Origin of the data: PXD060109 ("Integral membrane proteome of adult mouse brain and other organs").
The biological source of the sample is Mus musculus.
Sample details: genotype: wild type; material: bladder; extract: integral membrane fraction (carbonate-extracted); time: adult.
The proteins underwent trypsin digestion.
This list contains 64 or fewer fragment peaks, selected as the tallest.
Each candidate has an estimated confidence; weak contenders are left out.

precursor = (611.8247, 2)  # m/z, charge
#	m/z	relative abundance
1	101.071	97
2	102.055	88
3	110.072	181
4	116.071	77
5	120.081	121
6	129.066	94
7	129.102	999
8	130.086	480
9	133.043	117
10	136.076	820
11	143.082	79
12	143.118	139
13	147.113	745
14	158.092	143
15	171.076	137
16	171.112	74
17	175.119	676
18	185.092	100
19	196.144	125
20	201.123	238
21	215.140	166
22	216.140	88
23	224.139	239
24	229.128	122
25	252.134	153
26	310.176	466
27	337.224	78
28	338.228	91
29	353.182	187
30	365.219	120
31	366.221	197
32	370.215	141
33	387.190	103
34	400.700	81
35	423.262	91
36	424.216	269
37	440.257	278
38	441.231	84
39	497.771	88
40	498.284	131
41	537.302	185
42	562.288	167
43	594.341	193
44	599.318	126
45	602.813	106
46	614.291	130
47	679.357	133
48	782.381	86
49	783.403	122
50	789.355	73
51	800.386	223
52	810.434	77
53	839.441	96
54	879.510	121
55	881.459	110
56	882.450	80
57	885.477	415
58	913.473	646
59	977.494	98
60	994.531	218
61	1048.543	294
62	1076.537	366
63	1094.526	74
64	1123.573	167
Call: VEDNRVSLYK
Match confidence: 99%
Molecular formula: C53H87N15O18; Calculated monoisotopic mass: 1221.6354 Da; Precursor mass error: -0.4 ppm; Matched intensity: 57%; Cleavages seen: 7 of 9; From protein: Dimethylaniline monooxygenase [N-oxide-forming] 2 (Fmo2, Q8K2I3); Stretches of unproven order: N4-R5, V6-S7
Annotated peaks:
102.055  imm. E
129.102  y1-H2O
130.086  y1-NH3
136.076  imm. Y
147.113  y1
201.123  a2
310.176  y2
400.700  b7++
423.262  y3
440.257  y7++
497.771  y8++
562.288  y9++
602.813  precursor-H2O++
614.291  b5
782.381  b7-H2O
800.386  b7
879.510  y7
885.477  a8
913.473  b8
977.494  y8-NH3
994.531  y8
1048.543  a9
1076.537  b9
1123.573  y9